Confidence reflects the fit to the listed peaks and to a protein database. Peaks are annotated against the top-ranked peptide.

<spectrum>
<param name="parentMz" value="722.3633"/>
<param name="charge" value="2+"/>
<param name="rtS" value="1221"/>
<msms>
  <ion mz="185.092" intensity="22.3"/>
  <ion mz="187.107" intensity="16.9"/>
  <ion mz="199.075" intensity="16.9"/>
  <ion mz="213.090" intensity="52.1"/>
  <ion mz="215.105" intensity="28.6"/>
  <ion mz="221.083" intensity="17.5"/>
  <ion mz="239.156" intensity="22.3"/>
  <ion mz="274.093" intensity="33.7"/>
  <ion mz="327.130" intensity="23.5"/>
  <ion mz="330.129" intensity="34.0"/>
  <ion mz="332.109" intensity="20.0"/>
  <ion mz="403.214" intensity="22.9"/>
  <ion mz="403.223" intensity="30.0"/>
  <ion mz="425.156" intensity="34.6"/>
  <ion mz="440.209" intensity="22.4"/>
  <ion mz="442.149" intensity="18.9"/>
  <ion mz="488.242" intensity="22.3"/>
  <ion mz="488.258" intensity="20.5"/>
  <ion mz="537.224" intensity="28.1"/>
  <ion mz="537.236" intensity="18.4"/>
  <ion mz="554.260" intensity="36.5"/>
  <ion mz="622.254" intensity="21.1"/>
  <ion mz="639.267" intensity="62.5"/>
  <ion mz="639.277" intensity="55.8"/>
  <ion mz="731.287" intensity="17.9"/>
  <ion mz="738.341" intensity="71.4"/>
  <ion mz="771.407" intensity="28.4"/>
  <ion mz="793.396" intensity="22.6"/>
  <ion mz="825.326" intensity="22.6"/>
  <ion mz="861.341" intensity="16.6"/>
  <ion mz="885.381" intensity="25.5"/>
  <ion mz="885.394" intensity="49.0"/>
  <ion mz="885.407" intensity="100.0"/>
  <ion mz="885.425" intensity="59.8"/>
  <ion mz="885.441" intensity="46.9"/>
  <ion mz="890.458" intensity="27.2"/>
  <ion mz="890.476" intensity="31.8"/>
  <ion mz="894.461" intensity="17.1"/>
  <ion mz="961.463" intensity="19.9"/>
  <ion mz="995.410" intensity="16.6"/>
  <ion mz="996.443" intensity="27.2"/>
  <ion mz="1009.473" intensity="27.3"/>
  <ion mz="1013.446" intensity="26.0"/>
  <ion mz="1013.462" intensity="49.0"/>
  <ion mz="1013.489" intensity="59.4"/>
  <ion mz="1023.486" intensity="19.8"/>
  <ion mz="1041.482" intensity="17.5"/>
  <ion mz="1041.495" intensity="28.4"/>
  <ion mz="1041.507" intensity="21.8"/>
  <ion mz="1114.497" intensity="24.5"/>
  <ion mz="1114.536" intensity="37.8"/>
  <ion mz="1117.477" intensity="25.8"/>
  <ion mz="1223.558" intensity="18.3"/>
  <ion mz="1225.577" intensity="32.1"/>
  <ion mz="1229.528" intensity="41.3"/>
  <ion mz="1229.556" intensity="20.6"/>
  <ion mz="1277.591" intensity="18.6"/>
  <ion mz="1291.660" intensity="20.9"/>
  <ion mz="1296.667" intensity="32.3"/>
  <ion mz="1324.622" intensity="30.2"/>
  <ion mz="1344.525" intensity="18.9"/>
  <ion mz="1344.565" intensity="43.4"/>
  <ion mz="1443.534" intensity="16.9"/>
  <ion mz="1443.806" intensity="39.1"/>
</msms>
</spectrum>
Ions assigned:
403.223 y(4)+
793.396 y(7)+ +FKD
890.458 y(8)+ +P
213.090 b(2)+ +PD
440.209 b(4)+ +LN
554.260 b(5)+ +N
1041.495 b(9)+
1225.577 b(11)+ +PS
537.236 b(5)-NH3+
1023.486 b(9)-H2O+
185.092 a(2)+
Leading candidate: PDLNNPFKDPSVT
Conf.: 99%
Modified residues: none; Calculated monoisotopic mass: 1442.7042 Da; Error: +5.5 ppm; From protein: Secretory carrier-associated membrane protein 1 (SCAMP1, O15126); Organism: Homo sapiens; Stretches of unproven order: P1-D2, L3-N4, F7-D9, P10-S11, V12-T13

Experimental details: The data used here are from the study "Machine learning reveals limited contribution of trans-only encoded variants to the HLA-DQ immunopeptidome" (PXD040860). The sample comes from Homo sapiens. Recorded for this sample: run type: fraction series; strain: IHW09084; material: HLA-homozygous B lymphoblastoid cells; medium: RPMI with 15% fetal bovine serum and sodium pyruvate; extract: HLA-DQ-bound peptides (SPVL3 antibody affinity eluate); fraction: RP-HPLC fraction 20. The peptides were measured without protease digestion. Instrument = TripleTOF 5600.